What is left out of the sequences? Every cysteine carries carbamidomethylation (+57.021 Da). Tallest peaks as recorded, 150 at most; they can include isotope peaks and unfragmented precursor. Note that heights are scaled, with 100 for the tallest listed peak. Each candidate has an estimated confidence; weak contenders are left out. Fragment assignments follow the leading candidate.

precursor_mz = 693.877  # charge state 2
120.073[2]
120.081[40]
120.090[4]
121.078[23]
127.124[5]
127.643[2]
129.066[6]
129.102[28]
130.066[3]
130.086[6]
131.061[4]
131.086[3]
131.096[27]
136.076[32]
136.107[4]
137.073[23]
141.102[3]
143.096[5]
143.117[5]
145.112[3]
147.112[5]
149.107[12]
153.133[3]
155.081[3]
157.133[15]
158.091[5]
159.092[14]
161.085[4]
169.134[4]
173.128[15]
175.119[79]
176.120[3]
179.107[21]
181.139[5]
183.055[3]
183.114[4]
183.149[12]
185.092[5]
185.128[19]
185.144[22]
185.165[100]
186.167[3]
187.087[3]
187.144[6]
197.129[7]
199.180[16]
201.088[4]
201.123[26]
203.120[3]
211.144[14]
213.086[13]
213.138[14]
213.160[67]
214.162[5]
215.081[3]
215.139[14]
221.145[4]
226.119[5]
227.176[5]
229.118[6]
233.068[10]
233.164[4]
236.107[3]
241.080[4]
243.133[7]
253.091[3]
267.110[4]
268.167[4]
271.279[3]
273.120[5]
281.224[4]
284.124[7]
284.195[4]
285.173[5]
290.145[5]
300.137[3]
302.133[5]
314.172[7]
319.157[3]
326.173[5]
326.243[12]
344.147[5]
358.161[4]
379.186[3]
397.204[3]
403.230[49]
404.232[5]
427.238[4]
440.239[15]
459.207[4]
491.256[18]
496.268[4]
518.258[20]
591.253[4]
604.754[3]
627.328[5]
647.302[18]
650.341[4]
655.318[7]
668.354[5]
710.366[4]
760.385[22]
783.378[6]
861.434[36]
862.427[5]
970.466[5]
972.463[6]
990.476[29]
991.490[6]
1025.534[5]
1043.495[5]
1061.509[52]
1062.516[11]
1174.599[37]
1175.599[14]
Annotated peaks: y1 +R = 175.119, y2 +D = 290.145, y3 +L = 403.230, y4 +D = 518.258, y5 +E = 647.302, y6 +L = 760.385, y7 +T = 861.434, y8 +E = 990.476, y9 +A = 1061.509, y10 +I = 1174.599, b2 +IV = 213.160, b3 +I = 326.243, y1-NH3 = 158.091, y2-NH3 = 273.120, y8-H2O = 972.463, y9-H2O = 1043.495, a2 = 185.165, int. IA-CO = 157.133, int. IA = 185.128, int. TL-CO = 187.144, int. TL-H2O = 197.129, int. AE = 201.088, int. DL-CO = 201.123, int. TL = 215.139, int. DL = 229.118, int. LE = 243.133, int. AET-H2O = 284.124, int. VIA = 284.195, int. AET = 302.133, int. IAE = 314.172, int. DLD = 344.147, int. LED = 358.161, int. TLED = 459.207, a2 isotope = 186.167, b2 isotope = 214.162, y3 isotope = 404.232, y9 isotope = 1062.516, y10 isotope = 1175.599
Potential peptides:
#1 IVIAETLEDLDR (confident, 99%)
PTMs: none | Intensity explained: 55% | Backbone bonds with an ion: 10 of 11 | Protein: Reticulocalbin-3 (RCN3, Q96D15) | Taxon: Homo sapiens | Order not shown by the fragments: I1-V2

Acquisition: This one is from Homo sapiens. Sample conditions: strain: primary fibroblasts; material: cell pellet; genotype: wild type; time: 1 day of labeling; growth state: confluent quiescent. Ions fragmented via HCD.